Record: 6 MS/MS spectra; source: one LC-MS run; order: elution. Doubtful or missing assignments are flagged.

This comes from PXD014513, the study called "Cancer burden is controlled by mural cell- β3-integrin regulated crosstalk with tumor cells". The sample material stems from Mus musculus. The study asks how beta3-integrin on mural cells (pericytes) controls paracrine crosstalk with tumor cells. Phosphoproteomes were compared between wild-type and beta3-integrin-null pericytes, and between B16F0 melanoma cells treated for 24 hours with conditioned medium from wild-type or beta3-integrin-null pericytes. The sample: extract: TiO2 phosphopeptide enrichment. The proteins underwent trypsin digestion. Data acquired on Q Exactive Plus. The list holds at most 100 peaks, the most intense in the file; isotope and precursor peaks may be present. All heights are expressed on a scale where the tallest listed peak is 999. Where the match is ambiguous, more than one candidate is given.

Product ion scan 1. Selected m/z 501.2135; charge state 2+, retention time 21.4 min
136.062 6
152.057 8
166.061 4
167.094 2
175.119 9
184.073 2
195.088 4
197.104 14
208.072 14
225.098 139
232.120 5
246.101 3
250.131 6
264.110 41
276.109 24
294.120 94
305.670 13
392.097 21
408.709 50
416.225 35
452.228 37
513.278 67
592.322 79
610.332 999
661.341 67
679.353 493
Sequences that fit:
1) SHS(+79.97)PPGPSR (secure)
Explained intensity: 92%
Cleavages seen: 5 of 8
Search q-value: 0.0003
Protein: RNA-binding protein 20 (Rbm20, Q3UQS8)
Residues the ladder does not order: S1-H2, G6-S8
Fragment matches: 175.119 [y(1)+]; 197.104 [a(2)+]; 225.098 [b(2)+]; 294.120 [b(3)-H3PO4+]; 305.670 [y(6)++]; 392.097 [b(3)+]; 408.709 [y(8)-H3PO4++]; 416.225 [y(4)+]; 452.228 [parent-H3PO4++]; 513.278 [y(5)+]; 592.322 [y(6)-H2O+]; 610.332 [y(6)+]; 679.353 [y(7)-H3PO4+]

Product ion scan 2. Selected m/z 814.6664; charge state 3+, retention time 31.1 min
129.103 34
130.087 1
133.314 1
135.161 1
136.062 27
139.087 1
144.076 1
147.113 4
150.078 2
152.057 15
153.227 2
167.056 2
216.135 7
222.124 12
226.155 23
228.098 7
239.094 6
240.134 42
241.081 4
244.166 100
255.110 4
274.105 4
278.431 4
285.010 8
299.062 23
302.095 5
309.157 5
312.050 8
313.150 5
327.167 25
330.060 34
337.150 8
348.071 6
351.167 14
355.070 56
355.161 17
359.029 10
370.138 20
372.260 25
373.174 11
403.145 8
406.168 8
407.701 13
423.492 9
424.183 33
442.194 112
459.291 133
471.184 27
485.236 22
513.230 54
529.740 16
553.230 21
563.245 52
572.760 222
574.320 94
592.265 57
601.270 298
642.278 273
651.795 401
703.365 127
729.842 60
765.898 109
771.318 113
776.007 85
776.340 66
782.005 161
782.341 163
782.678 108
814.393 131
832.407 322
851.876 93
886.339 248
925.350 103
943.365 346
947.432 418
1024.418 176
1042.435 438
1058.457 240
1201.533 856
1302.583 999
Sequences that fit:
1) (-17.03)-QKSDAEEDGVTGS(+79.97)QDEEDSKPK (secure)
Explained intensity: 90%
Cleavages seen: 17 of 21
Protein: Calnexin (Canx, P35564)
Residues the ladder does not order: Q1-K2, T11-Q14
Fragment matches: 129.103 [y(1)-H2O+]; 130.087 [y(1)-NH3+]; 147.113 [y(1)+]; 216.135 [internal KS]; 222.124 [b(2)-H2O+]; 226.155 [y(2)-H2O+]; 240.134 [b(2)+]; 244.166 [y(2)+]; 274.105 [internal SDA]; 309.157 [b(3)-H2O+]; 327.167 [b(3)+]; 372.260 [y(3)+]; 373.174 [internal DGVT]; 403.145 [internal SDAE]; 407.701 [y(7)-H2O++]; 424.183 [b(4)-H2O+]; 442.194 [b(4)+]; 459.291 [y(4)+]; 485.236 [a(5)+]; 513.230 [b(5)+]; 529.740 [y(9)-NH3++]; 563.245 [b(11)-H2O++]; 572.760 [y(10)-H3PO4++]; 574.320 [y(5)+]; 601.270 [y(11)-H3PO4++]; 642.278 [b(6)+]; 651.795 [y(12)-H3PO4++]; 703.365 [y(6)+]; 729.842 [y(14)-H3PO4++]; 771.318 [b(7)+]; 782.005 [parent-H3PO4+++]; 782.341 [parent-H3PO4+++ isotope]; 782.678 [parent-H3PO4+++ 2nd isotope]; 832.407 [y(7)+]; 851.876 [y(16)-H3PO4++]; 886.339 [b(8)+]; 925.350 [b(9)-H2O+]; 943.365 [b(9)+]; 947.432 [y(8)+]; 1024.418 [b(10)-H2O+]; 1042.435 [b(10)+]; 1058.457 [y(9)-NH3+]; 1201.533 [y(11)-H3PO4+]; 1302.583 [y(12)-H3PO4+]

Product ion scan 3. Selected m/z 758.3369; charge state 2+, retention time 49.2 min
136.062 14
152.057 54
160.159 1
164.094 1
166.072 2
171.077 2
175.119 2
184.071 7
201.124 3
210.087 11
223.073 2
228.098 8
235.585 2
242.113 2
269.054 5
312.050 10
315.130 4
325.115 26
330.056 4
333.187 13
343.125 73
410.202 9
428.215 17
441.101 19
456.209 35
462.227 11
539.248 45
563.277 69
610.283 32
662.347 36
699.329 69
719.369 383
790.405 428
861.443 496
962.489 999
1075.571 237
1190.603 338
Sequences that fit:
1) S(+79.97)TGDITAAGVTEASR (favoured)
2) ST(+79.97)GDITAAGVTEASR (outside chance)
Protein: Tight junction protein 2 (Tjp2, Q9Z0U1)
Fragment matches under the best match: 171.077 [b(2)-H3PO4+]; 175.119 [y(1)+]; 201.124 [internal VT]; 228.098 [b(3)-H3PO4+]; 269.054 [b(2)+]; 333.187 [y(3)+]; 343.125 [b(4)-H3PO4+]; 441.101 [b(4)+]; 456.209 [b(5)-H3PO4+]; 462.227 [y(4)+]; 563.277 [y(5)+]; 662.347 [y(6)+]; 699.329 [b(8)-H3PO4+]; 719.369 [y(7)+]; 790.405 [y(8)+]; 861.443 [y(9)+]; 962.489 [y(10)+]; 1075.571 [y(11)+]; 1190.603 [y(12)+]

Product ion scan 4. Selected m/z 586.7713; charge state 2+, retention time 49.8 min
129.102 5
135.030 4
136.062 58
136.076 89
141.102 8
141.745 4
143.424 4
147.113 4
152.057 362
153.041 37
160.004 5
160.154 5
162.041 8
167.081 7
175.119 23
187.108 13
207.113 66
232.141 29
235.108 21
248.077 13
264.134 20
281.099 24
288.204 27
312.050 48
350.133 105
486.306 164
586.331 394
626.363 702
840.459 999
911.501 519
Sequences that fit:
1) YADVAS(+79.97)PTLR (secure)
Explained intensity: 72%
Cleavages seen: 5 of 9
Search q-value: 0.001
Protein: Neuron navigator 2 (Nav2, V9GXT3)
Residues the ladder does not order: Y1-A2, V4-S6, P7-T8
Fragment matches: 136.076 [imm. Y]; 175.119 [y(1)+]; 207.113 [a(2)+]; 235.108 [b(2)+]; 288.204 [y(2)+]; 350.133 [b(3)+]; 486.306 [y(4)+]; 626.363 [y(6)-H3PO4+]; 840.459 [y(8)-H3PO4+]; 911.501 [y(9)-H3PO4+]

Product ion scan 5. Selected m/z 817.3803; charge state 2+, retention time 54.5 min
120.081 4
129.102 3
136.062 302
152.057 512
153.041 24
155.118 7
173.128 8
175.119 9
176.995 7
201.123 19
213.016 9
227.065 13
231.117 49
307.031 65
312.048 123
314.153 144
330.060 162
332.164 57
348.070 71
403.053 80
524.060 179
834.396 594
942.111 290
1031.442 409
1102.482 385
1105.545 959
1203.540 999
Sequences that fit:
1) VMTVTAVTTTATS(+79.97)DR (uncertain)
2) VMTVTAVTT(+79.97)TATSDR (outside chance)
3) VMTVTAVTTT(+79.97)ATSDR (outside chance)
4) VMTVTAVTTTAT(+79.97)SDR (outside chance)
Fragment matches under the best match: 173.128 [internal TV-CO]; 175.119 [y(1)+]; 201.123 [internal TV]; 231.117 [b(2)+]; 314.153 [b(3)-H2O+]; 332.164 [b(3)+]; 834.396 [y(8)-H3PO4+]; 1031.442 [y(9)+]; 1102.482 [y(10)+]; 1105.545 [y(11)-H3PO4+]; 1203.540 [y(11)+]

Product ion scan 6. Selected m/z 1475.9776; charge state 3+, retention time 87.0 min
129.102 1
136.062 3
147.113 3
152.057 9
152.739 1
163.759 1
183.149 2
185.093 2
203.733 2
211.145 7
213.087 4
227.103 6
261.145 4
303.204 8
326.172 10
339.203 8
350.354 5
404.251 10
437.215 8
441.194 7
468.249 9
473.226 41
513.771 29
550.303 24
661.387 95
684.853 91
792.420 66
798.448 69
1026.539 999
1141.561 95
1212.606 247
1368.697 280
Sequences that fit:
1) LPNPQIEWQNSTIDSEDGEQFDS(+79.97)MTDGVADPMHGSLTGVK (outside chance)
2) LPNPQIEWQNSTIDS(+79.97)EDGEQFDSMTDGVADPMHGSLTGVK (outside chance)
3) LPNPQIEWQNS(+79.97)TIDSEDGEQFDSMTDGVADPMHGSLTGVK (outside chance)
4) LPNPQIEWQNST(+79.97)IDSEDGEQFDSMTDGVADPMHGSLTGVK (outside chance)
Fragment matches under the best match: 129.102 [y(1)-H2O+]; 147.113 [y(1)+]; 183.149 [a(2)+]; 185.093 [internal DP-CO]; 211.145 [b(2)+]; 213.087 [internal DP]; 303.204 [y(3)+]; 339.203 [internal PQI]; 404.251 [y(4)+]; 437.215 [internal PNPQ]; 468.249 [internal PQIE]; 513.771 [y(10)++]; 550.303 [b(5)+]; 661.387 [y(7)+]; 684.853 [y(14)++]; 792.420 [b(7)+]; 798.448 [y(8)+]; 1026.539 [y(10)+]; 1141.561 [y(11)+]; 1212.606 [y(12)+]; 1368.697 [y(14)+]